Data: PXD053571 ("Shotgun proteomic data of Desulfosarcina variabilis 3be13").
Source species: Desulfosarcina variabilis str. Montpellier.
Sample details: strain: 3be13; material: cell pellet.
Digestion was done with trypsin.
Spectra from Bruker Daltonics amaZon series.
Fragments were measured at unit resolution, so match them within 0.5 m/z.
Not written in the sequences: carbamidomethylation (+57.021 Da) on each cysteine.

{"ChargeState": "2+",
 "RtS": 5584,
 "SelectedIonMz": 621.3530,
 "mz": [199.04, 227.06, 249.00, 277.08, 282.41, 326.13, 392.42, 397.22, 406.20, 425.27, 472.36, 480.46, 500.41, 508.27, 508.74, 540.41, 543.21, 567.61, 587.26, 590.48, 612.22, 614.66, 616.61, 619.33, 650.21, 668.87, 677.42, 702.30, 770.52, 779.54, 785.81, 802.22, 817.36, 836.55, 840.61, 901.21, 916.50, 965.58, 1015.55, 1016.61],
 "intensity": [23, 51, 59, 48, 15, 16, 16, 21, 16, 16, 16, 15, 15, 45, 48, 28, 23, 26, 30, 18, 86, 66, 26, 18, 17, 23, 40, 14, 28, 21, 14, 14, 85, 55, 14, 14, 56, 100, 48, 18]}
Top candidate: ILVVDDDPVTR - near certain
PTMs: none
Chemical formula: C54H92N14O19
Mass error: +20.2 ppm
Explained intensity: 45%
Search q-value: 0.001
Neutral mass: 1240.691 Da
Stretches of unproven order: P8-R11
Annotation: p-H2O++ = 612.22, y7+ = 817.36, y8+ = 916.50, b2+ = 227.06, y9++ = 508.74, y9+ = 1015.55, y5+ = 587.26, b7+ = 770.52, b5+ = 540.41, a2+ = 199.04, a4+ = 397.22, y9+ isotope = 1016.61, b4+ = 425.27, y4+ = 472.36, b3+ = 326.13, y6+ = 702.30